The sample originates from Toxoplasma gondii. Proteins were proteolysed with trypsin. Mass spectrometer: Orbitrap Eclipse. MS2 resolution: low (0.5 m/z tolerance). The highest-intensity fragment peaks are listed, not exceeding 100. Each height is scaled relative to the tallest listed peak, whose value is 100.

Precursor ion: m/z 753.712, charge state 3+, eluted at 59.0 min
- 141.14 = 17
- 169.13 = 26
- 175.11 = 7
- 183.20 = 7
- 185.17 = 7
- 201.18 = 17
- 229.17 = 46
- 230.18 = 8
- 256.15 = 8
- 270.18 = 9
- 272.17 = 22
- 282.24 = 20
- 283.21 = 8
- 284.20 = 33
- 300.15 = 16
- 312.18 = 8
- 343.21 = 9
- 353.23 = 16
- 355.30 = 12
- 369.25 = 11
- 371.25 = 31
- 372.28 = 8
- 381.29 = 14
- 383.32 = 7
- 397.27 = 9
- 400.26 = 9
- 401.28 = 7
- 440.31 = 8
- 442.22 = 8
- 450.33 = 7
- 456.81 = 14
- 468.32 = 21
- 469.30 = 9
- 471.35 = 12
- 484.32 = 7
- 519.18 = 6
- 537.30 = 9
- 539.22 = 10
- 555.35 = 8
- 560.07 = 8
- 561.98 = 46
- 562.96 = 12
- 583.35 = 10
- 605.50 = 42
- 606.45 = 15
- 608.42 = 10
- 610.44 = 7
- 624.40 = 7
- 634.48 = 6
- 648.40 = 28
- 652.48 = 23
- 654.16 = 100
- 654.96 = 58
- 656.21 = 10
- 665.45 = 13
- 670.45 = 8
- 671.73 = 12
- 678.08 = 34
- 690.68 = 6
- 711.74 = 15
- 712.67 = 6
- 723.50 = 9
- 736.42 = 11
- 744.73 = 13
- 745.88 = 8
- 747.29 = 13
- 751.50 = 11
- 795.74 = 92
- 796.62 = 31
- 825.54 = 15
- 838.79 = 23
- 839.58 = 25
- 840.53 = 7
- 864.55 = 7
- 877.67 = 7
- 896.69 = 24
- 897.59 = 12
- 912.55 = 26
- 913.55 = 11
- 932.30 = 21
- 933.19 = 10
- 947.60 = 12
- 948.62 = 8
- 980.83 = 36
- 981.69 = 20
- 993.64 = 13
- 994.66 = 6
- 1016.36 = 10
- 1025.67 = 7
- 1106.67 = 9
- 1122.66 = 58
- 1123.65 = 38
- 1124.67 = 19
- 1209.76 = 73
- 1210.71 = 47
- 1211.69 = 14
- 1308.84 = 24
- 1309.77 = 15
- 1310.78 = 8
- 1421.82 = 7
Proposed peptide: LDAPADSPALVSPLSC(cam)GHAQPR, 99%
Mods: carbamidomethylation on C16 | Elemental formula: C96H155N29O32S | Calculated mass: 2258.1114 Da | Matched intensity: 59% | Bonds covered: 19 of 21 | From protein: Uncharacterized protein (TGME49_246590, S8EV55) | Order not fixed by the main ion series: L1-D2, Q20-P21
Identified fragments: 175.11 y1 | 229.17 b2 | 272.17 y2 or a3 | 282.24 b3-H2O | 300.15 b3 | 383.32 y3-NH3 | 397.27 b4 | 400.26 y3 | 440.31 a5 | 450.33 b5-H2O | 456.81 y8^2+ | 468.32 b5 | 469.30 b5 isotope | 471.35 y4 | 555.35 a6 | 561.98 y10^2+ | 583.35 b6 | 605.50 y11^2+ | 608.42 y5 | 648.40 y6-NH3 or y19-H2O^3+ | 652.48 b7-H2O | 654.16 y19^3+ | 665.45 y6 | 670.45 b7 | 678.08 y20^3+ | 711.74 y13^2+ | 747.29 y14^2+ | 795.74 y15^2+ | 825.54 y7 | 896.69 y17^2+ | 912.55 y8 | 913.55 y8 isotope | 932.30 y18^2+ | 980.83 y19^2+ | 1016.36 y20^2+ | 1025.67 y9 | 1122.66 y10 | 1123.65 y10 isotope | 1209.76 y11 | 1210.71 y11 isotope | 1308.84 y12 | 1309.77 y12 isotope | 1421.82 y13